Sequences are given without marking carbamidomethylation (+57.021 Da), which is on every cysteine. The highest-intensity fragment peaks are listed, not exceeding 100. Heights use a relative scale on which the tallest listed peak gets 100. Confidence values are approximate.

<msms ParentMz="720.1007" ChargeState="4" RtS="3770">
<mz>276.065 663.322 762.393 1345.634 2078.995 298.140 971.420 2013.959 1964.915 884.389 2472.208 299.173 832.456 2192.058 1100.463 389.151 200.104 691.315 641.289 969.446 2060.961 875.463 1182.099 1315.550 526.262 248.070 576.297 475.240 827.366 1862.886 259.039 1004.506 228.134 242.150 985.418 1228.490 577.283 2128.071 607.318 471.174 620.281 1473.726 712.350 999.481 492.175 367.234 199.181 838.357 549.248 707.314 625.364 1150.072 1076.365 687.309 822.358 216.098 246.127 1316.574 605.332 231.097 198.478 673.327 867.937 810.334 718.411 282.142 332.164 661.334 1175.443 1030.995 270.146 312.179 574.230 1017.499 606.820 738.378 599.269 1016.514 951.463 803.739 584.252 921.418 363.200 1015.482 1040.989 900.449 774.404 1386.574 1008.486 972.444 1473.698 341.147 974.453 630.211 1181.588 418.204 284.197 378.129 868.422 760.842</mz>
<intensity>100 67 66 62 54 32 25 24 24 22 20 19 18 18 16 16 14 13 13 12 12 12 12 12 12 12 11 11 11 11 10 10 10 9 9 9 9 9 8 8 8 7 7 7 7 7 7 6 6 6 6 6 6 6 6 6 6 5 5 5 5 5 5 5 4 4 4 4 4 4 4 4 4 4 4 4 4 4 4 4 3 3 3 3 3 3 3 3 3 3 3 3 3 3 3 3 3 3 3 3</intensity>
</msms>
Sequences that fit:
- DCIQGLINTEM[+15.9949]IKPEDEIVSTYHR (0.99)
Elemental formula: C122H197N33O43S2 | Calculated monoisotopic mass: 2876.3684 Da | Cleavages seen: 14 of 23 | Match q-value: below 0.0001 | Protein: Amine oxidase domain-containing protein (SMACR_02507, A0A8S8ZV60) | Taxon: Sordaria macrospora | Measured neutral mass: 2876.374 Da
Interpreted peaks: 276.065 = b2; 663.322 = y5; 762.393 = y6; 1345.634 = y11; 2472.208 = y21-NH3; 299.173 = int. IQG; 389.151 = b3; 2060.961 = y17-NH3; 875.463 = y7; 248.070 = a2; 576.297 = y4; 475.240 = y3; 1862.886 = y15; 1004.506 = y8; 228.134 = int. IN; 242.150 = int. IQ; 471.174 = int. PEDE; 1473.726 = y12; 492.175 = int. NTEM[+15.9949]; 687.309 = b6; 216.098 = int. NT; 231.097 = int. TE; 673.327 = y11 2+; 332.164 = y5 2+; 1030.995 = y17-NH3 2+; 312.179 = y2; 574.230 = b5; 584.252 = int. PEDEI; 1015.482 = b9; 284.197 = int. GLI
Probable co-eluting peptide: AQLYANLASGAESGWDYSTR, charge 3, m/z 720.67; its peaks: 200.104 = b2; 363.200 = y3; 526.262 = y4; 641.289 = y5; 661.334 = b6; 827.366 = y6; 884.389 = y7; 971.420 = y8; 1100.463 = y9; 1315.550 = y12

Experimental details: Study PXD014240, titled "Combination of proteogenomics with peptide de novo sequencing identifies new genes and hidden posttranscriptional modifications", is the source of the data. The analysed material came from Sordaria macrospora. Experimental condition: strain: R19027 (wild type); genotype: wild type; genome: PRJNA391581; material: mycelium; time: 7 days; medium: BMM liquid medium; method: trypsin digestion, pH 8. Digestion was done with trypsin.